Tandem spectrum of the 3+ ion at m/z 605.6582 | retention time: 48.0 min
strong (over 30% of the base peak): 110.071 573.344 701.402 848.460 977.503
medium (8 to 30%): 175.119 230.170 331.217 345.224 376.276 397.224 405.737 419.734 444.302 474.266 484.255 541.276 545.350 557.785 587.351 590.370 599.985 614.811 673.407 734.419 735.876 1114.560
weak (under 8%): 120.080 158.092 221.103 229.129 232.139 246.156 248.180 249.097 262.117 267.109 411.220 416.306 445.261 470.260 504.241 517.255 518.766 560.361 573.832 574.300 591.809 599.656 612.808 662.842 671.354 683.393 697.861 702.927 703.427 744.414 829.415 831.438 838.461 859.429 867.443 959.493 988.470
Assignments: 175.119 -> y1 +R; 246.156 -> y2 +A; 345.224 -> y3 +V; 474.266 -> y4 +E; 587.351 -> y5 +I; 734.419 -> y6 +F; 848.460 -> y7 +N; 977.503 -> y8 +E; 1114.560 -> y9 +H; 557.785 -> y9++; 331.217 -> b1 +(+229.16)-T; 444.302 -> b2 +L; 573.344 -> b3 +E; 701.402 -> b4 +Q; 838.461 -> b5 +H; 419.734 -> b5++; 484.255 -> b6++ +E; 541.276 -> b7++ +N; 614.811 -> b8++ +F; 671.354 -> b9++ +I; 735.876 -> b10++ +E; 158.092 -> y1-NH3; 229.129 -> y2-NH3; 831.438 -> y7-NH3; 959.493 -> y8-H2O; 612.808 -> y10-H2O++; 683.393 -> b4-H2O; 411.220 -> b5-NH3++; 662.842 -> b9-NH3++; 416.306 -> a2; 545.350 -> a3; 673.407 -> a4; 599.656 -> precursor-H2O+++; 599.985 -> precursor-NH3+++; 249.097 -> int HE-H2O; 262.117 -> int NF; 267.109 -> int HE; 504.241 -> int ENFI; 110.071 -> immonium H; 120.080 -> immonium F; 230.170 -> whole tag
Ranked matches:
  (+229.16)-TLEQHENFIEVAR 99%
Molecular formula: C77[13C]4H128N21[15N]O25
Mass error: +0.1 ppm
Share of listed intensity explained: 83%
Order taken from the database: none

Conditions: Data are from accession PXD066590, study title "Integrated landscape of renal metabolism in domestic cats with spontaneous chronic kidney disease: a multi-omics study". The sample originates from Felis catus. Sample details: material: kidney medulla. Proteins were cut into peptides with trypsin. The measurements were made on Orbitrap Fusion Lumos.